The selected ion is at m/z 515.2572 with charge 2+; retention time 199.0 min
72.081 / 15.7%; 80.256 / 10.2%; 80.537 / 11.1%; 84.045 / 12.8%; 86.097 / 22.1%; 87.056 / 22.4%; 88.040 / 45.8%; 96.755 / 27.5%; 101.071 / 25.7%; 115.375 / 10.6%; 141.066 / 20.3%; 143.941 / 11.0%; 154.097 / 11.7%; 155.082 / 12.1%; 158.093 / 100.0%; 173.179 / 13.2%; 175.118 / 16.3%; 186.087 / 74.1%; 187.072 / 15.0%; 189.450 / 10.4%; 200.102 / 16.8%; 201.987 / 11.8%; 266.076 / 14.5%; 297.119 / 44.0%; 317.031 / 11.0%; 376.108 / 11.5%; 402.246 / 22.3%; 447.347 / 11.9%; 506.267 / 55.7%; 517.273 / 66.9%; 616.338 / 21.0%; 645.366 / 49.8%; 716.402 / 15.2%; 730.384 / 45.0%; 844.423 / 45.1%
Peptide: NANNVDLNR (99%)
Mods: none | Molecular formula: C40H68N16O16 | Precursor error: -0.1 ppm | Share of listed intensity explained: 53%
Assigned peaks: 158.093 is a2, 186.087 is b2, 517.273 is y4, 88.040 is Imm-D, 844.423 is y7, 730.384 is y6, 87.056 is a1, 402.246 is y3, 86.097 is Imm-L/I, 616.338 is y5, 175.118 is y1, 72.081 is Imm-V

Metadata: The biological source of the sample is Trichoplax sp. H2. Sample conditions: material: whole animals. The protease here was trypsin. Mass spectrometer Q Exactive, fragmentation HCD.